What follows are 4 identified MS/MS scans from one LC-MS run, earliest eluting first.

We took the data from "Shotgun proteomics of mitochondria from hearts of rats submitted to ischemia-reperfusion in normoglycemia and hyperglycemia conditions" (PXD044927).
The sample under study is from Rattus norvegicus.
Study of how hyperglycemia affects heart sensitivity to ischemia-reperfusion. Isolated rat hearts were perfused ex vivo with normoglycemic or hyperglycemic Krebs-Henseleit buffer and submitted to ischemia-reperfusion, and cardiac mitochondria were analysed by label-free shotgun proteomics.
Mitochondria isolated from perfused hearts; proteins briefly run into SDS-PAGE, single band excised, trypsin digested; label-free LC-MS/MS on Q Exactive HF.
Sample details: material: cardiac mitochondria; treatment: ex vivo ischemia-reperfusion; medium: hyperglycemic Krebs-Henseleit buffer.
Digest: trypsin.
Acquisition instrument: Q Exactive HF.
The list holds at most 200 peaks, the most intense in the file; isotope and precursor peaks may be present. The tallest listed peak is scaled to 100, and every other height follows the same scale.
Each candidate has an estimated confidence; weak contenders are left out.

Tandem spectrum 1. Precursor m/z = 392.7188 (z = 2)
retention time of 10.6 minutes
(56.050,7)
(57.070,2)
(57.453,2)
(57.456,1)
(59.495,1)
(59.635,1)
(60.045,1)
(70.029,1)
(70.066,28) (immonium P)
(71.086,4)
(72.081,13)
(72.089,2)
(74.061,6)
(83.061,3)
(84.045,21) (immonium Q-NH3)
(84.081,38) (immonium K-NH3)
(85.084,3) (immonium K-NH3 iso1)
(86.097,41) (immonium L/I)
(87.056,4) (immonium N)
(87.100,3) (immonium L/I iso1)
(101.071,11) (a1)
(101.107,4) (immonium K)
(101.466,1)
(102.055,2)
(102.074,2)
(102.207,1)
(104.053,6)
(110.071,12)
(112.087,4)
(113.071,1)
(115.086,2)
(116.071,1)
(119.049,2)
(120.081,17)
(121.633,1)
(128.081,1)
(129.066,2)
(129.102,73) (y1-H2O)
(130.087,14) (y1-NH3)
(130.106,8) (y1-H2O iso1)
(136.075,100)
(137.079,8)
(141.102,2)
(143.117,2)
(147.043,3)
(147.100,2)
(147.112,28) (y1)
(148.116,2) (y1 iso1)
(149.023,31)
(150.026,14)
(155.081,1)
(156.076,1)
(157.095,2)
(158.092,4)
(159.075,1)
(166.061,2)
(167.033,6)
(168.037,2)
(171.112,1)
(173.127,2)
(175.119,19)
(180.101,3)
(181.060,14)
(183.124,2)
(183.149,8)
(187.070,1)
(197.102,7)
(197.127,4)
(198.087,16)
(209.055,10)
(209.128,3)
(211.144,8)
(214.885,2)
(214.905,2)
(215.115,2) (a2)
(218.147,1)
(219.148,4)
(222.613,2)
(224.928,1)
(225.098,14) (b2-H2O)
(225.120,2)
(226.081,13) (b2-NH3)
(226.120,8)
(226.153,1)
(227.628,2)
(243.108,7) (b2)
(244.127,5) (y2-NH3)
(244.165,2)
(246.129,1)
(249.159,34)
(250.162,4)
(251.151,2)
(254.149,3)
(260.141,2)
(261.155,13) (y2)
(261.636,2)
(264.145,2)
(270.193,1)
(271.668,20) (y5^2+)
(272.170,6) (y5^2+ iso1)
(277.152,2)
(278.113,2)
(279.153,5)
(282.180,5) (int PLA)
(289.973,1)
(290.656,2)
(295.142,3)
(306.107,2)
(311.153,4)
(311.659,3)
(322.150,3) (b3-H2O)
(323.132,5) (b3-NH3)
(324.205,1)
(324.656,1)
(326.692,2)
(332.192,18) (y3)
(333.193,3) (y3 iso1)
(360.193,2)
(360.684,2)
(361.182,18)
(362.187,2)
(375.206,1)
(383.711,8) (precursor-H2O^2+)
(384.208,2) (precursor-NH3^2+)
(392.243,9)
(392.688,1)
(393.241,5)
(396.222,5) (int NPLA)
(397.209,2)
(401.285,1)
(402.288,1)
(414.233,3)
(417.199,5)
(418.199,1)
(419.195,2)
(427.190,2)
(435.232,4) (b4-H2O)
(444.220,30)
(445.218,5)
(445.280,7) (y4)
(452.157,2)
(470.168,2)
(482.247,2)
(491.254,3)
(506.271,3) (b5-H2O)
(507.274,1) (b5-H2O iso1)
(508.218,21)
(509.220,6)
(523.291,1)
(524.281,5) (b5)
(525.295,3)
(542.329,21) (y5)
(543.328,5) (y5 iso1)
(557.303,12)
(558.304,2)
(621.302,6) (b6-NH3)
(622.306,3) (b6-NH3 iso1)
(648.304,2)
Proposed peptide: QNPLANK (very high)
PTMs: none
Error: -1.1 ppm
Protein: Dehydrogenase/reductase SDR family member 4 (Dhrs4, Q8VID1)

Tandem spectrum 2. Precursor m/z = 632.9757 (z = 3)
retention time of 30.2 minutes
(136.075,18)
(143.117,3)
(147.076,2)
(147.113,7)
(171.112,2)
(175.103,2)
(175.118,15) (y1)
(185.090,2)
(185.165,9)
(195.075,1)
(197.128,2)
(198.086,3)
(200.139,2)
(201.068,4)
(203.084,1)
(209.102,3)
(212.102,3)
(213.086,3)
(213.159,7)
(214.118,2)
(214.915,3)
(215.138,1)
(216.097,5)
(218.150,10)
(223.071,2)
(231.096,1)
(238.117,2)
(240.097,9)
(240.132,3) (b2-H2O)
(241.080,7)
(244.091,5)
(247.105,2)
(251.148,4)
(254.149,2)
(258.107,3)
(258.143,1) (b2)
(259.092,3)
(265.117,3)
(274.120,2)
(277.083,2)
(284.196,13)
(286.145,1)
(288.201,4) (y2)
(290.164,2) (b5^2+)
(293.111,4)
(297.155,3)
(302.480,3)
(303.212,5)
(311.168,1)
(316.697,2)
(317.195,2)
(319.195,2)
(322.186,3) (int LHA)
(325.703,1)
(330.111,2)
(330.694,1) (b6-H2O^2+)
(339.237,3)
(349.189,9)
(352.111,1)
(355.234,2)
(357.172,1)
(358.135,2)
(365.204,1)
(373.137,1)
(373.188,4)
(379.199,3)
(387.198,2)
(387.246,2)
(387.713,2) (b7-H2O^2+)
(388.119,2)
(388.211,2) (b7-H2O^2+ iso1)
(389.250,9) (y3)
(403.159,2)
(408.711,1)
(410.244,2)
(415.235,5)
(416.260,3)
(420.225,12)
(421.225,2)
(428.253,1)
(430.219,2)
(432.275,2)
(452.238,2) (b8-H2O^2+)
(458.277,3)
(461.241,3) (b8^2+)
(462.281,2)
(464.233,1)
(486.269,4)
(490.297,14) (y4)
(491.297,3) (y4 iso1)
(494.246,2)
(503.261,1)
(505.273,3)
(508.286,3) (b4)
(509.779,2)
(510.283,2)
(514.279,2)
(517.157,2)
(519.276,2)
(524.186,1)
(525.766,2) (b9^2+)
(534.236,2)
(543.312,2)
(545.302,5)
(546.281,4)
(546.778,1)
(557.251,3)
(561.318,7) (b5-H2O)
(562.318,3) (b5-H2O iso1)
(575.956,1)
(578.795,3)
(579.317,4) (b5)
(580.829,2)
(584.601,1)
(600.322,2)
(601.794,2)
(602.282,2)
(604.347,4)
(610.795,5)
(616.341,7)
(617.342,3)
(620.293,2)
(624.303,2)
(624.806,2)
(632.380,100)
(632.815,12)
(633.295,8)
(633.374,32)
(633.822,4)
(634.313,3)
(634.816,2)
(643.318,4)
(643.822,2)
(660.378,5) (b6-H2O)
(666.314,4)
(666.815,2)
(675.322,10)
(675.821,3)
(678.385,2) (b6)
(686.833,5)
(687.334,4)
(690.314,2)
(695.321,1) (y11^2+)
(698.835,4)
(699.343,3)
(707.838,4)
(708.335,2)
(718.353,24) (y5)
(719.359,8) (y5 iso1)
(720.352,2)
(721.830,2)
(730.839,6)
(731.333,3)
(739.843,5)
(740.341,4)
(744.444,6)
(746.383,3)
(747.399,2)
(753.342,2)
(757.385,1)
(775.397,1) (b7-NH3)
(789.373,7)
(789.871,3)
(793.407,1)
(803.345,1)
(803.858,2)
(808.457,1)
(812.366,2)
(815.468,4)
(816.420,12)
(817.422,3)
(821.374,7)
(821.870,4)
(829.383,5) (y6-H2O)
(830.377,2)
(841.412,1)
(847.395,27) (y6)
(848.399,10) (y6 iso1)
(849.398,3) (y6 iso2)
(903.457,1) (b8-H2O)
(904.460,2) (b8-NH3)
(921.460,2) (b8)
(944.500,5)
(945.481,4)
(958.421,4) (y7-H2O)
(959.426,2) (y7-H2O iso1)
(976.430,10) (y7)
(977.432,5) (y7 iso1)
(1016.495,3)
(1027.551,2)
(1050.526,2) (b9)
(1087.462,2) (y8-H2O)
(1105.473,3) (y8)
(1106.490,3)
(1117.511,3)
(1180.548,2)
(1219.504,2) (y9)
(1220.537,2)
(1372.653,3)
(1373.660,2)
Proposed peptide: EKLHAVNEEEC[Nethylmaleimide]TTLR (very high)
PTMs: N-ethylmaleimide on C11
Error: +0.3 ppm
Apparently also in the isolation window: EQYEEEM[Oxidation]EAKAELQR (3+), giving b2 (258.107) | y3 (416.260) | y4 (545.302) | y5 (616.341) | y7 (815.468)

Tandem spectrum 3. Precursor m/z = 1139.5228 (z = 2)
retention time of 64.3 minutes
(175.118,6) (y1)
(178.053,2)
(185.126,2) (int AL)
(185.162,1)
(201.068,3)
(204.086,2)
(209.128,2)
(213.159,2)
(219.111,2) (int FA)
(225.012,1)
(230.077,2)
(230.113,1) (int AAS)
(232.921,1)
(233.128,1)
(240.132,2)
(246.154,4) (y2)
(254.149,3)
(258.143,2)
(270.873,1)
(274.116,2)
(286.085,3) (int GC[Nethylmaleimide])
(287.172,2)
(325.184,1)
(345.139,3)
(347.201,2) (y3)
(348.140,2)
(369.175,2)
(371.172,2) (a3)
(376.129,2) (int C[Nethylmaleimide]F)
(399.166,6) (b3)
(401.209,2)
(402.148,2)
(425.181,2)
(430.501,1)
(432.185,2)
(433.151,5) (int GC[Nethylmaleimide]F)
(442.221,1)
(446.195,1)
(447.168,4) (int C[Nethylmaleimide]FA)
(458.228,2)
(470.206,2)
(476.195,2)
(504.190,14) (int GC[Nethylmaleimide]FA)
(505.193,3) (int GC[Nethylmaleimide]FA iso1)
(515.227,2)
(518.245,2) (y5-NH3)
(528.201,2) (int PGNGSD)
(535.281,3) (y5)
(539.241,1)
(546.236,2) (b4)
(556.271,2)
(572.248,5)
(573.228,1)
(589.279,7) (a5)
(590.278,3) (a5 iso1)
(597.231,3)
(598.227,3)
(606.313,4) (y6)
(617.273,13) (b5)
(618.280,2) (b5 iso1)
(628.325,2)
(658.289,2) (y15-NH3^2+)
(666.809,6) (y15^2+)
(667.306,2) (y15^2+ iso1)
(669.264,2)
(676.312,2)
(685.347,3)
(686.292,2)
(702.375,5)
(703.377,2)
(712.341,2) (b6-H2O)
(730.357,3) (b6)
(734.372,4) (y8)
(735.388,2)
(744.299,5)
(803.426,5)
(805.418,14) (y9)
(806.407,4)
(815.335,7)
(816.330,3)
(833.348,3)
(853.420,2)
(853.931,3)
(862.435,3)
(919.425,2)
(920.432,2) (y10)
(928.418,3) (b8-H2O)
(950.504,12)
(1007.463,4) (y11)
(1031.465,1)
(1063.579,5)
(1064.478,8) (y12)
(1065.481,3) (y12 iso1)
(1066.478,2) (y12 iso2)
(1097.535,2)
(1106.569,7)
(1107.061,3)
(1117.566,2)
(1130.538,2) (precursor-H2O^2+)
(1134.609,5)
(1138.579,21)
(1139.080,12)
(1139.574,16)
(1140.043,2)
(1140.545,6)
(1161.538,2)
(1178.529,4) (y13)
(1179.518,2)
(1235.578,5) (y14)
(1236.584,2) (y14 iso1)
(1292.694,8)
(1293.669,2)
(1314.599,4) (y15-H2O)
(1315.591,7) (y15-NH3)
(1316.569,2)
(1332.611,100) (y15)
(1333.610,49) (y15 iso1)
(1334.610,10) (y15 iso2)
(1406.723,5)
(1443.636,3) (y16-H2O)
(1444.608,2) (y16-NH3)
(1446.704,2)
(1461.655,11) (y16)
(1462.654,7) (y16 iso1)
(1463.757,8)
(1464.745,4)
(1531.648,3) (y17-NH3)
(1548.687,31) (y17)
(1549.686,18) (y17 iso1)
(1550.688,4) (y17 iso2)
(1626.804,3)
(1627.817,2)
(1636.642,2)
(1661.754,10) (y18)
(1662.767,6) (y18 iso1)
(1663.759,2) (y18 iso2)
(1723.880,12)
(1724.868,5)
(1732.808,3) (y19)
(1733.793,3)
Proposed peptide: IGC[Nethylmaleimide]FALSEPGNGSDAGAASTTAR (very high)
PTMs: N-ethylmaleimide on C3
Error: -0.9 ppm
Protein: Short-chain specific acyl-CoA dehydrogenase, mitochondrial (Acads, P15651)
Apparently also in the isolation window: IVNDNPYGNGTAIFTTNGAIAR (2+), giving b2 (213.159) | b5 (556.271) | y9 (950.504) | y10 (1063.579) | y13 (1292.694) | y14 (1406.723) | y15 (1463.757)

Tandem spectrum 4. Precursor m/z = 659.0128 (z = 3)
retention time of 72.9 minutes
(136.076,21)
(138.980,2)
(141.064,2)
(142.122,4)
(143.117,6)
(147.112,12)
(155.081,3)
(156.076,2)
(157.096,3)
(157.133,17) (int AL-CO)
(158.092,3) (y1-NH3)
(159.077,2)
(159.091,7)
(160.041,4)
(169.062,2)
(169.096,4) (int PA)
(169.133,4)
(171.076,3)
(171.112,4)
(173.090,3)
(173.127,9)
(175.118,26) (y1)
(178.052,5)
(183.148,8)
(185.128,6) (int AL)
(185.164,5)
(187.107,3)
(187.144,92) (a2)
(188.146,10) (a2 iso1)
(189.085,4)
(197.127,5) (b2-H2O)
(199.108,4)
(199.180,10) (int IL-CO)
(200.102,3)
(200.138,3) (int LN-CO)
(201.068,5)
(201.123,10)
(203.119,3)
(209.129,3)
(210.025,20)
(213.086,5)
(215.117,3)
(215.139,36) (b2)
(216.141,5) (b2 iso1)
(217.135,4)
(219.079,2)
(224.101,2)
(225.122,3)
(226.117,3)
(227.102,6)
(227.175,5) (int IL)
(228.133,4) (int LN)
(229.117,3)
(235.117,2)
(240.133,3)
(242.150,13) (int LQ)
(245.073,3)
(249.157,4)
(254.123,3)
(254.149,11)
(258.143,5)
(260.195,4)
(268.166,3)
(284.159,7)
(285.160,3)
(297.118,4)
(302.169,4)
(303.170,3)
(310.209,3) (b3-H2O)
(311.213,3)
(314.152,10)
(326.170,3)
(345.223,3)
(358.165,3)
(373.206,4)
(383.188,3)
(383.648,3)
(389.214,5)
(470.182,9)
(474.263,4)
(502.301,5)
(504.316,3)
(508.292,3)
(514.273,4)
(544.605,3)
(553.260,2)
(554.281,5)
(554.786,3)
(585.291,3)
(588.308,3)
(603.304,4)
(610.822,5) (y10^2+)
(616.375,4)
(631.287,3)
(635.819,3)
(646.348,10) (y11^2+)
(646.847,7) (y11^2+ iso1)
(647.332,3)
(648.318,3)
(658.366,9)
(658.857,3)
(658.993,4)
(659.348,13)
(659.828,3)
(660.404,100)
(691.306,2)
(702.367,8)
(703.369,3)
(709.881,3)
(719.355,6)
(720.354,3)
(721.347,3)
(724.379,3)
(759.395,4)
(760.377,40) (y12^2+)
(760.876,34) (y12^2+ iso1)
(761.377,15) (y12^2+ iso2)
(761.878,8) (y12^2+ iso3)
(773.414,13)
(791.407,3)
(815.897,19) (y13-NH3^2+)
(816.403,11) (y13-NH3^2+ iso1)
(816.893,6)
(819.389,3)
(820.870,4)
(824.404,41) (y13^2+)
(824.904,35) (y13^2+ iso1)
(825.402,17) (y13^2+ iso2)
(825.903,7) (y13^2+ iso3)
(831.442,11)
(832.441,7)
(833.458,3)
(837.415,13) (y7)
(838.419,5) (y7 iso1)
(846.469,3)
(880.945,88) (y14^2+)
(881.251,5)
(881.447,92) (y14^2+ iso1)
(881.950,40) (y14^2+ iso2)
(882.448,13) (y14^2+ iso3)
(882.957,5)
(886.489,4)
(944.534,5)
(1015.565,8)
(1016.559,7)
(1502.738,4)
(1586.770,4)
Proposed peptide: TILQC[Nethylmaleimide]ALNRPAFFAER (very high)
PTMs: N-ethylmaleimide on C5
Error: +1.0 ppm
Protein: Annexin (Anxa7, F7F6D1)